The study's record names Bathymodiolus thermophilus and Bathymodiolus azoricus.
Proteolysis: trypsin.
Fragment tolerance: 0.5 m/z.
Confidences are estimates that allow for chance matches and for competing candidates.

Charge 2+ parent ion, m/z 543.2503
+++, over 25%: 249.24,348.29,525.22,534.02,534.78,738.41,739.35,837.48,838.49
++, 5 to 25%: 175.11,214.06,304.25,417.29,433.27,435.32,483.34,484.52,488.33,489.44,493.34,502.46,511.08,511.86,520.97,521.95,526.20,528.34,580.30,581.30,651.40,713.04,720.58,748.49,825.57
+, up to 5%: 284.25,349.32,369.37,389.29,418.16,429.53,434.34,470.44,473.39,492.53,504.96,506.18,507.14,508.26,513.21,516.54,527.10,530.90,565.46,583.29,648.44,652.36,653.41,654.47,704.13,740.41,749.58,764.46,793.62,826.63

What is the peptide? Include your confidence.
TM(ox)VSAFEER
Est. probability: 0.99
Other candidates: none found

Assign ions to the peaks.
y1 = 175.11 | b2 = 249.24 | y2 = 304.25 | b3 = 348.29 | b4-H2O = 417.29 | y3 = 433.27 | y3 isotope = 434.34 | b4 = 435.32 | b5-H2O = 488.33 | precursor-H2O²⁺ = 534.02 | y4 = 580.30 | y4 isotope = 581.30 | y5 = 651.40 | y5 isotope = 652.36 | b6 = 653.41 | y6 = 738.41 | y6 isotope = 739.35 | b7-H2O = 764.46 | y7 = 837.48 | y7 isotope = 838.49

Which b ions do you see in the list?
b2, b3, b4 and b6.

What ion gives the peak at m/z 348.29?
The m/z 348.29 peak is b3, meaning the first 3 residues (TMV), charge 1+.